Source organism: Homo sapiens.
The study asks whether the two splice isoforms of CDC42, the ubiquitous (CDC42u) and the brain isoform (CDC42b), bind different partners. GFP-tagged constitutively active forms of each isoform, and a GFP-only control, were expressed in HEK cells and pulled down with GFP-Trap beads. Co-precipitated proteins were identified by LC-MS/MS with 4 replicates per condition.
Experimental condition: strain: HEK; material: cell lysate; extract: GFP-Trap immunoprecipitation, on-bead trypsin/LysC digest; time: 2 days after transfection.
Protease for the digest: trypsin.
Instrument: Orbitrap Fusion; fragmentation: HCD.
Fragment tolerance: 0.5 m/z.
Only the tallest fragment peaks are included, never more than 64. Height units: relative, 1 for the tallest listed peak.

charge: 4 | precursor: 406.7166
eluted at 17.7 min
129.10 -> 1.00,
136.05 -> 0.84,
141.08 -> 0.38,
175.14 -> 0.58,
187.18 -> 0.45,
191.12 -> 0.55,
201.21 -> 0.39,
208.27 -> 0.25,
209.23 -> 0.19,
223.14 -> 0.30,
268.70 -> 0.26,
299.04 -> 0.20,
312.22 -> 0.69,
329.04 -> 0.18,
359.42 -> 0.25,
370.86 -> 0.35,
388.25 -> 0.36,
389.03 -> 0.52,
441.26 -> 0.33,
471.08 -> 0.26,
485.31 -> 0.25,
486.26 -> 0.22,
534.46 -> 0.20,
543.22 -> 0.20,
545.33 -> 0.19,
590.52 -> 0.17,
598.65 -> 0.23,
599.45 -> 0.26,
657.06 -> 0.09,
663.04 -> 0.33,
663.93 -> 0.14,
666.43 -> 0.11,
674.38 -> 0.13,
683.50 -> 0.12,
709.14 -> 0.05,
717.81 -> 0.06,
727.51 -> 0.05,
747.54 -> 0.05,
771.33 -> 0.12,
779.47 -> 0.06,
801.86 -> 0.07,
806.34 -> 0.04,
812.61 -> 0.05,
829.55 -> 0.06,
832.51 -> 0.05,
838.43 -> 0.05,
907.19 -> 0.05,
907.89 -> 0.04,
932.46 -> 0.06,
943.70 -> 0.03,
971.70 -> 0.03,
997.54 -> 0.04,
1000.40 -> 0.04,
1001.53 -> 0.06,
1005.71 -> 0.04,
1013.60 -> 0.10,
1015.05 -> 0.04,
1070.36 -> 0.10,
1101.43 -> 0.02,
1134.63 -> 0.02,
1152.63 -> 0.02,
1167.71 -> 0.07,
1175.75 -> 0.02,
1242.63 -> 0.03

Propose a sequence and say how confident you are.
1. ADLKERVEELEHR (confidence 99%)

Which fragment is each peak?
y1 +R 175.14, y2 +H 312.22, y3 +E 441.26, y5 +EL 683.50, y8²⁺ +RVE 534.46, y9²⁺ +E 598.65, y10²⁺ +K 663.04, b2 +AD 187.18, b8²⁺ 471.08, b9 +E 1070.36, b11²⁺ +LE 657.06, y5-NH3 666.43

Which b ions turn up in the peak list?
b2, b8, b9 and b11.

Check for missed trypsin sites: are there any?
2 missed: after K4 and R6.

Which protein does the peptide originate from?
Golgin subfamily A member 2 (GOLGA2, Q08379), residues 820 to 832.